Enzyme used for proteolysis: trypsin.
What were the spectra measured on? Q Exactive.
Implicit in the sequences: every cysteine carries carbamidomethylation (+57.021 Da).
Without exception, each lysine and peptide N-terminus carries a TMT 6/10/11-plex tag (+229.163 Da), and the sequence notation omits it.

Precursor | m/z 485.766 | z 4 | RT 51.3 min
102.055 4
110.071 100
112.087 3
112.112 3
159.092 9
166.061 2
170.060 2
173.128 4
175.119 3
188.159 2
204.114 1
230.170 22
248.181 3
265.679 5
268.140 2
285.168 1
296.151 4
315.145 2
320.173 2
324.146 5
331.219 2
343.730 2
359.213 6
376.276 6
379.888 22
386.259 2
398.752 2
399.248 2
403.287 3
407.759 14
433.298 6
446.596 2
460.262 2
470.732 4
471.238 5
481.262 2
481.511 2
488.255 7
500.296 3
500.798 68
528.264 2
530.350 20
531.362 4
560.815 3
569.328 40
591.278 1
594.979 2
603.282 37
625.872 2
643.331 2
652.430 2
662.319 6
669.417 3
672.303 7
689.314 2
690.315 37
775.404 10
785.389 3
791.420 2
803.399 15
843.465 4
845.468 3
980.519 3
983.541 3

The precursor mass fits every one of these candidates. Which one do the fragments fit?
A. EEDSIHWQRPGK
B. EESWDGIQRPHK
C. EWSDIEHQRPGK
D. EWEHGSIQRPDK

A, EEDSIHWQRPGK.

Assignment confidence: confident
Assigned peaks: 102.055 is imm(E), 110.071 is imm(H), 112.087 is imm(R-NH3), 159.092 is imm(W), 230.170 is intact tag, 265.679 is y3++, 285.168 is internal QR, 296.151 is internal HW-CO, 315.145 is internal WQ, 324.146 is internal HW, 331.219 is a1, 343.730 is y4++, 359.213 is b1, 376.276 is y1, 379.888 is y7+++, 399.248 is y5-NH3++, 407.759 is y5++, 433.298 is y2, 446.596 is y9+++, 460.262 is a2, 470.732 is b6++, 471.238 is b6++ M+1, 481.262 is precursor-H2O++++, 481.511 is precursor-NH3++++, 488.255 is b2, 500.798 is y6++, 530.350 is y3, 560.815 is y7-NH3++, 569.328 is y7++, 603.282 is b3, 625.872 is y8++, 662.319 is a4, 672.303 is b4-H2O, 690.315 is b4, 775.404 is a5, 785.389 is b5-H2O, 791.420 is y11++, 803.399 is b5